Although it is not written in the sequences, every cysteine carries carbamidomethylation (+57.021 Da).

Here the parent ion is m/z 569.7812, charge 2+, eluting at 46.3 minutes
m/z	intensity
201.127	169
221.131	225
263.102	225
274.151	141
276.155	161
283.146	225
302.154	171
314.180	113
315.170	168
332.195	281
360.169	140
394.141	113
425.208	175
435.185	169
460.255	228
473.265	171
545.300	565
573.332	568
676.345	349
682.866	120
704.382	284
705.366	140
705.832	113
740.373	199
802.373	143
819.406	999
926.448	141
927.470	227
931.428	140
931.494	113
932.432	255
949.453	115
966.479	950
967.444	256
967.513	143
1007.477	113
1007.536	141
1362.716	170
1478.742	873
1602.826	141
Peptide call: ATFDMLQQGK, probability 0.99
Modified residues: none
Monoisotopic mass: 1137.5488 Da
Intensity explained: 42%
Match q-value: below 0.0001
Matched peaks: internal-FD 263.102 | b3-H2O 302.154 | y3-NH3 315.170 | y3 332.195 | b4 435.185 | y4 460.255 | y5 573.332 | y6 704.382 | y7-NH3 802.373 | y7 819.406 | y8-NH3 949.453 | y8 966.479

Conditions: Species: Oncorhynchus mykiss. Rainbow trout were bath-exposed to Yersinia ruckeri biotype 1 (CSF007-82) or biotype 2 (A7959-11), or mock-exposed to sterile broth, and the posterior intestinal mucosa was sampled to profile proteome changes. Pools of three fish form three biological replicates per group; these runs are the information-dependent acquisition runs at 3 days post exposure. Conditions of this sample: material: posterior intestinal mucosa; treatment: mock exposure (sterile tryptic soya broth); time: 3 days post exposure; extract: FASP tryptic digest. The peptides result from digestion with trypsin. The spectra were recorded on TripleTOF 5600.